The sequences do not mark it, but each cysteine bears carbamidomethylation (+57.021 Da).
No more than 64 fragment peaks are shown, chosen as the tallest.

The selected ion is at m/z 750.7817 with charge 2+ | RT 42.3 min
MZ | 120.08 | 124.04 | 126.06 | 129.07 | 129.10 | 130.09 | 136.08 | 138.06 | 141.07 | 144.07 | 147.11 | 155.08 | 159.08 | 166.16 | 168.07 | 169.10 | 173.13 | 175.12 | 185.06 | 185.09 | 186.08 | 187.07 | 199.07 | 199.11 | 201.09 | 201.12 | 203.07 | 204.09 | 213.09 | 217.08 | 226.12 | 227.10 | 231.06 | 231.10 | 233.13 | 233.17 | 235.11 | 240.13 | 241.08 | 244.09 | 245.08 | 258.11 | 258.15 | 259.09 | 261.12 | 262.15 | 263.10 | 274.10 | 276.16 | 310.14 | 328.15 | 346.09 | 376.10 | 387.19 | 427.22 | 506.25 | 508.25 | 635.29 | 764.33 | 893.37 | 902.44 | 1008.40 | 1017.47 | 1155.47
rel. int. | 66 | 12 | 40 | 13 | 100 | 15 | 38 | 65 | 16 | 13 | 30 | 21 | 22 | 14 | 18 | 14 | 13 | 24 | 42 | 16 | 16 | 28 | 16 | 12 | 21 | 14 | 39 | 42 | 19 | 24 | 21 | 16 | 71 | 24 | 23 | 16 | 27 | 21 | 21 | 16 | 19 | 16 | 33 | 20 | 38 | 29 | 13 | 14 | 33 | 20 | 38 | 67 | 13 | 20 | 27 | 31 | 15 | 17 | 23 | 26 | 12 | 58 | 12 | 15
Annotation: 147.11 -> y1 +K; 276.16 -> y2 +E; 506.25 -> y4 +TE; 635.29 -> y5 +E; 764.33 -> y6 +E; 893.37 -> y7 +E; 1008.40 -> y8 +D; 1155.47 -> y9 +F; 231.06 -> b2 +DD; 346.09 -> b3 +D; 129.10 -> y1-18; 130.09 -> y1-17; 258.15 -> y2-18; 387.19 -> y3-18; 203.07 -> a2; 120.08 -> imm. F
Assignment: DDDFDEEETEEK (secure)
PTMs: none
Error: +4.3 ppm
Bonds covered: 9 of 11
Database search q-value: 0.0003
Protein match: Nucleophosmin (Npm1, Q61937)
Location: 177-188
Termini: one end was not made by the enzyme

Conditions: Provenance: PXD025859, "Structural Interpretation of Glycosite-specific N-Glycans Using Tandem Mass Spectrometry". Proteolytic enzyme: trypsin. Fragmentation: HCD; instrument: Orbitrap Fusion Lumos.